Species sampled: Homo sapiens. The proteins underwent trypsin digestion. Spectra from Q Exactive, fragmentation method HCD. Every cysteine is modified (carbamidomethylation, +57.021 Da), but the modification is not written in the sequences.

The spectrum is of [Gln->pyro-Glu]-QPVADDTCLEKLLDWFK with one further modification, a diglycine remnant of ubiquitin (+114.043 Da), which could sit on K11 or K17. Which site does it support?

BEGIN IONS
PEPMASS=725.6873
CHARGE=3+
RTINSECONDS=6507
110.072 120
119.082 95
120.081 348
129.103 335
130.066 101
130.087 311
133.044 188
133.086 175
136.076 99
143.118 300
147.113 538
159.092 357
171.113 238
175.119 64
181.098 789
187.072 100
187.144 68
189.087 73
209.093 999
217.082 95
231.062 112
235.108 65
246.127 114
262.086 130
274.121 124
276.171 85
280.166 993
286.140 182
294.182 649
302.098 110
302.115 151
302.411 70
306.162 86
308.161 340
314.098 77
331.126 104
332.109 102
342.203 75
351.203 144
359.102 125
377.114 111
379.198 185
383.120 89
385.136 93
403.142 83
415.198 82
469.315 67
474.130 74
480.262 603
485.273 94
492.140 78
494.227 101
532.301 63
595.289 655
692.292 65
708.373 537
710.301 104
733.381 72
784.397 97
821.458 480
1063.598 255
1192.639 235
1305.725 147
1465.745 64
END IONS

The modification is assigned to K11: [Gln->pyro-Glu]-QPVADDTCLEK[GG]LLDWFK. Evidence: y2 at 294.182, y3 at 480.262 and y4 at 595.289. Fits K11. Does not fit K17.

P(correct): 99%
Peak identities: 120.08 [imm F]; 129.10 [y1-H2O]; 130.09 [y1-NH3]; 133.04 [imm C(cam)]; 143.12 [internal-VA-CO]; 147.11 [y1]; 159.09 [imm W]; 171.11 [internal-VA]; 181.10 [a2]; 187.07 [internal-AD]; 189.09 [internal-DT-CO]; 209.09 [b2]; 217.08 [internal-DT]; 231.06 [internal-DD]; 246.13 [internal-CL-CO]; 262.09 [internal-TC]; 274.12 [internal-CL]; 276.17 [y2-H2O]; 280.17 [a3]; 286.14 [internal-VAD]; 294.18 [y2]; 302.10 [internal-ADD]; 302.12 [internal-DW]; 308.16 [b3]; 314.10 [internal-DDT-H2O]; 332.11 [internal-DDT]; 342.20 [internal-LLD]; 351.20 [a4]; 359.10 [internal-DTC-H2O]; 377.11 [internal-DTC]; 379.20 [b4]; 415.20 [internal-LDW]; 469.32 [internal-K[GG]LL]; 480.26 [y3]; 485.27 [internal-LEK[GG]]; 492.14 [internal-DDTC]; 494.23 [b5]; 532.30 [y7^2]; 595.29 [y4]; 692.29 [b7-H2O]; 708.37 [y5]; 710.30 [b7]; 733.38 [y10^2]; 821.46 [y6]; 1063.60 [y7]; 1192.64 [y8]; 1305.73 [y9]; 1465.75 [y10]